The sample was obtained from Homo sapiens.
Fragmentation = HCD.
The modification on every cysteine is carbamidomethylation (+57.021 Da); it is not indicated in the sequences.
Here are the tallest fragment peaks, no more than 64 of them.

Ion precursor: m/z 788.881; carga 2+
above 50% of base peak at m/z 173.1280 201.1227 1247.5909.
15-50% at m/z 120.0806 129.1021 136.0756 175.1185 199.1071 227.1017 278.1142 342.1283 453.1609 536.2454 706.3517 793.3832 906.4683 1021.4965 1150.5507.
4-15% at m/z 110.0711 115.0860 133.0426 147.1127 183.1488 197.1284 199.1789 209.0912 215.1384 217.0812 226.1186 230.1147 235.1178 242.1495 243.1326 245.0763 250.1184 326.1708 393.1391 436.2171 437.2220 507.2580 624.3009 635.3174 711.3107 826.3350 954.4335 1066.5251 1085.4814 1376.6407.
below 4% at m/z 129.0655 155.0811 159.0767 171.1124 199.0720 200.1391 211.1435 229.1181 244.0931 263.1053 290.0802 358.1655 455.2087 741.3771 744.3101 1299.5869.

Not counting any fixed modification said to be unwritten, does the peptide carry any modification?
No reportable modification.

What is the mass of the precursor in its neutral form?
Mass (neutral) 1575.747 Da, computed as (m/z − 1.00728) × 2.

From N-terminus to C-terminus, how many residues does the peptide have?
Length: 14 residues.

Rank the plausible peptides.
SLEPEDLSAVTMER (0.99)

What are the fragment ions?
* 159.0767 = int(SA)
* 171.1124 = int(AV)
* 173.1280 = a2
* 175.1185 = y1
* 199.1071 = int(EP-28)
* 201.1227 = b2
* 209.0912 = int(EP-18)
* 215.1384 = int(LE-28)
* 217.0812 = int(ED-28)
* 227.1017 = int(EP)
* 229.1181 = int(DL)
* 243.1326 = int(LE)
* 245.0763 = int(ED)
* 342.1283 = int(PED)
* 536.2454 = y4
* 624.3009 = y11^2+
* 635.3174 = y5
* 706.3517 = y6
* 793.3832 = y7
* 906.4683 = y8
* 1021.4965 = y9
* 1150.5507 = y10
* 1247.5909 = y11
* 1376.6407 = y12

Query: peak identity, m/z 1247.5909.
The annotation at m/z 1247.5909 is y11, which stands for the last 11 residues (PEDLSAVTMER), charge 1+.